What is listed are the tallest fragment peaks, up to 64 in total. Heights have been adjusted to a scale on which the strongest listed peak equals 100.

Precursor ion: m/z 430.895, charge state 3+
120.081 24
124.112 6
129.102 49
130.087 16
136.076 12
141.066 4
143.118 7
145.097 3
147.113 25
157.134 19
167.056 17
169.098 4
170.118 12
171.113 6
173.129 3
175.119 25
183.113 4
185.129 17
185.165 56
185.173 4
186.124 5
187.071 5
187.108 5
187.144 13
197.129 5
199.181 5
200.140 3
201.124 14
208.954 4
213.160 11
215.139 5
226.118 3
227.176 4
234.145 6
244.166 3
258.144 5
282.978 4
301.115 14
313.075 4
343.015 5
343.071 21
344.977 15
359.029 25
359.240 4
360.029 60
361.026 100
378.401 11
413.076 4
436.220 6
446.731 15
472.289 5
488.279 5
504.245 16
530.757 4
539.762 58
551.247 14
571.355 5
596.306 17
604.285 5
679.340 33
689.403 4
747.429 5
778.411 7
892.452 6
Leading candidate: VIADNVKDW(ox)SK
Estimated confidence: 90%
Modifications: oxidation on W9; Theoretical neutral mass: 1289.6616 Da; Share of listed intensity explained: 40%; Cleavages seen: 10 of 10; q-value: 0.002; Measured neutral mass: 1289.663 Da; Order not fixed by the main ion series: none
Fragment annotation: y1-H2O+ = 129.10, y1-NH3+ = 130.09, y1+ = 147.11, a2+ = 185.17, b2+ = 213.16, y2+ = 234.15, int. ADN = 301.12, y3+ = 436.22, y7++ = 446.73, y8++ = 504.25, y9-H2O++ = 530.76, y9++ = 539.76, y4+ = 551.25, y10++ = 596.31, y5+ = 679.34, y6+ = 778.41, y7+ = 892.45

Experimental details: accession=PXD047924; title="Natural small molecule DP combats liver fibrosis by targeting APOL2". Taxon: Homo sapiens. Sample conditions: strain: LX-2; material: hepatic stellate cell lysate (in vitro labeling); comparison: 20 µM DP-PT probe versus 20 µM DP-PT probe plus 100 µM DP. Digestion was done with trypsin. Spectra from Q Exactive, fragmentation method HCD.